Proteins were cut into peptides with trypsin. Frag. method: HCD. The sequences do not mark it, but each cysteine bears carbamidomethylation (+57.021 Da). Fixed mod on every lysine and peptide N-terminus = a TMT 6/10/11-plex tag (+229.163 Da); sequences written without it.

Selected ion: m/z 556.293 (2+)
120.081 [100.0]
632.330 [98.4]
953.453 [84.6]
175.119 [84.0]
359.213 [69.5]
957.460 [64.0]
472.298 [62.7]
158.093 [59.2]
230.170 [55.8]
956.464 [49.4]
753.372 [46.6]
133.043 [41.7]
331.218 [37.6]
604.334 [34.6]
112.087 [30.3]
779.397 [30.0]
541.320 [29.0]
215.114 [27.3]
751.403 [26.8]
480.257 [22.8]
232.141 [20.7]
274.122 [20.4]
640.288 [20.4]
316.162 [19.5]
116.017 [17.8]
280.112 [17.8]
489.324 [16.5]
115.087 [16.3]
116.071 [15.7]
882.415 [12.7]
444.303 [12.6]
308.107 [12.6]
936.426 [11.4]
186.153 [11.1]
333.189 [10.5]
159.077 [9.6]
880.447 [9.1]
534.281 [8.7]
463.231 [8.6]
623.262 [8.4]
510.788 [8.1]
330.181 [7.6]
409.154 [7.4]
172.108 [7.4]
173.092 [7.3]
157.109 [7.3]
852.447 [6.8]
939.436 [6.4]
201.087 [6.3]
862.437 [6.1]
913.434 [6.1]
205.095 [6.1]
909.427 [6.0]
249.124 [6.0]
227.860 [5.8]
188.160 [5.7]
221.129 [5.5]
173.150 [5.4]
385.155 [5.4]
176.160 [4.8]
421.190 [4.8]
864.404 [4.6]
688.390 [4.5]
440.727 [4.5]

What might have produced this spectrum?
ELCFTGR
Match confidence: high

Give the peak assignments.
{"112.087": "imm(R-NH3)", "120.081": "imm(F)", "133.043": "imm(C(cam))", "157.109": "y1-H2O", "158.093": "y1-NH3", "159.077": "internal-TG", "175.119": "y1", "215.114": "y2-NH3", "221.129": "internal-FT-CO", "230.170": "cleaved tag", "232.141": "y2", "249.124": "internal-FT", "274.122": "internal-LC", "280.112": "internal-CF-CO", "308.107": "internal-CF", "316.162": "y3-NH3", "331.218": "a1", "333.189": "y3", "359.213": "b1", "409.154": "internal-CFT", "421.190": "internal-LCF", "444.303": "a2", "463.231": "y4-NH3", "472.298": "b2", "480.257": "y4", "604.334": "a3", "623.262": "y5-NH3", "632.330": "b3", "640.288": "y5", "751.403": "a4", "753.372": "y6", "779.397": "b4", "852.447": "a5", "862.437": "b5-H2O", "880.447": "b5"}

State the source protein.
Delta(3,5)-Delta(2,4)-dienoyl-CoA isomerase, mitochondrial (Dmel\CG9577, Q9W5W8), residues 210 to 216.

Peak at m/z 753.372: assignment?
The signal at m/z 753.372 is annotated y6: the last 6 residues (LCFTGR), charge 1+.